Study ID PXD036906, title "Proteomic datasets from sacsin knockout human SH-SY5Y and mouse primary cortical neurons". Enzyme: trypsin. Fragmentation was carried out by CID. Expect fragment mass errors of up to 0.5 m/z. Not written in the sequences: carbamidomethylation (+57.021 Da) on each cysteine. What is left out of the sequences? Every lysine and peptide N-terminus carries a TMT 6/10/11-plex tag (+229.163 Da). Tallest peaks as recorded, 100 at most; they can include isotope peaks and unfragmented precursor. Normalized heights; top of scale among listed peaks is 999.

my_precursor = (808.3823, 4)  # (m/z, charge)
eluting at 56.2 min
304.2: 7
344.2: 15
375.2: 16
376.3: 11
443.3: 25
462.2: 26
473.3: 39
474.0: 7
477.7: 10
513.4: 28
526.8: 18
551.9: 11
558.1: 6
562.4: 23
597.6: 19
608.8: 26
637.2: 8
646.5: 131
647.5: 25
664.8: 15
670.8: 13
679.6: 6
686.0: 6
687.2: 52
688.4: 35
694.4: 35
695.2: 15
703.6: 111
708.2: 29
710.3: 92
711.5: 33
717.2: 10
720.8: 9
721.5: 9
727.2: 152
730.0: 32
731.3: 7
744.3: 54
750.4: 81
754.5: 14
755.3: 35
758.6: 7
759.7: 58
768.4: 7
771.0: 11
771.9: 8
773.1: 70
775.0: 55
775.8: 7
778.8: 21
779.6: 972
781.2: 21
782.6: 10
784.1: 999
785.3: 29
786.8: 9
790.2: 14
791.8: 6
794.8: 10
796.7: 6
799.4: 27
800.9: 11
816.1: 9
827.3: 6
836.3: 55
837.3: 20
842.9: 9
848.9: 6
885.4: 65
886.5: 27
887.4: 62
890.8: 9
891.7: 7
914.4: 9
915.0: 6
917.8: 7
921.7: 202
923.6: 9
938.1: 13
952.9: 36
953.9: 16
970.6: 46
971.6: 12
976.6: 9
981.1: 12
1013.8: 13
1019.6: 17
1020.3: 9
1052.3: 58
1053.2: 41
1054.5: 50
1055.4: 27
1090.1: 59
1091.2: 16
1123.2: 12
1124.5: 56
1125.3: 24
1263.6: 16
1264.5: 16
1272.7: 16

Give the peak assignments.
m/z 443.3: y8 2+
m/z 462.2: y4
m/z 562.4: y10 2+
m/z 646.5: y12 2+
m/z 687.2: y6
m/z 727.2: a3
m/z 730.0: y13 2+
m/z 750.4: b10 2+
m/z 755.3: b3
m/z 784.1: p-H3PO4 4+
m/z 836.3: b12 2+
m/z 885.4: y8
m/z 886.5: y8 isotope
m/z 921.7: b14-H3PO4 2+ or y17-H2O 2+
m/z 1052.3: y9
m/z 1053.2: y9 isotope
m/z 1090.1: b17 2+
m/z 1124.5: b18-H3PO4 2+

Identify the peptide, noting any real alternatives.
AKPAAQSEEETATS[+79.9663]PAAS[+79.9663]PTPQSAER (confidence 0.90)

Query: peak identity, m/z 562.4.
m/z 562.4, ion y10 2+, the last 10 residues (ASPTPQSAER), charge 2+.